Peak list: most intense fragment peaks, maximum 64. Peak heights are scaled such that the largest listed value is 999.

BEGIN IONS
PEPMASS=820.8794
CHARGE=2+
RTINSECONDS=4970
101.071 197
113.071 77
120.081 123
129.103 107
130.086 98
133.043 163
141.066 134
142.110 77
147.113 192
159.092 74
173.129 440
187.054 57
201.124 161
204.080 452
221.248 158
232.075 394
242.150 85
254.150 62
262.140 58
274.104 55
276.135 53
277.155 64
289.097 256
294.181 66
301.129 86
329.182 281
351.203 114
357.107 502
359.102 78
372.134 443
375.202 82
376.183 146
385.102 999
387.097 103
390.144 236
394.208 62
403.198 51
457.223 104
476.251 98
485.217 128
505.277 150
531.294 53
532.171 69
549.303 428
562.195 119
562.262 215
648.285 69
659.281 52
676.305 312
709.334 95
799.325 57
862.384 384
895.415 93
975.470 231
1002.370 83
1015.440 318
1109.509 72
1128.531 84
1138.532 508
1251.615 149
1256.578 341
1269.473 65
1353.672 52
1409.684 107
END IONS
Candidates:
1. C[Carbamidomethyl]AGTIYLWNWNDK (0.99)
Modifications: carbamidomethylation on C1 | Calculated monoisotopic mass: 1639.7453 Da | Mass error: -0.6 ppm | Protein: Phosphatidate phosphatase LPIN2 (LPIN2, Q92539) | Residues: 672-684 | Precursor neutral mass: 1639.744 Da
Fragment assignments: 147.113 = y(1)+, 262.140 = y(2)+, 376.183 = y(3)+, 562.262 = y(4)+, 676.305 = y(5)+, 862.384 = y(6)+, 975.470 = y(7)+, 1138.532 = y(8)+, 1251.615 = y(9)+, 1409.684 = y(11)+, 232.075 = b(2)+, 289.097 = b(3)+, 390.144 = b(4)+, 129.103 = y(1)-H2O+, 130.086 = y(1)-NH3+, 659.281 = y(5)-NH3+, 372.134 = b(4)-H2O+, 485.217 = b(5)-H2O+, 648.285 = b(6)-H2O+, 133.043 = a(1)+, 204.080 = a(2)+, 277.155 = internal IY, 301.129 = internal WN, 159.092 = immonium W

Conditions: Sample source (organism): Homo sapiens. The digestion used trypsin. Fragmentation was done with HCD.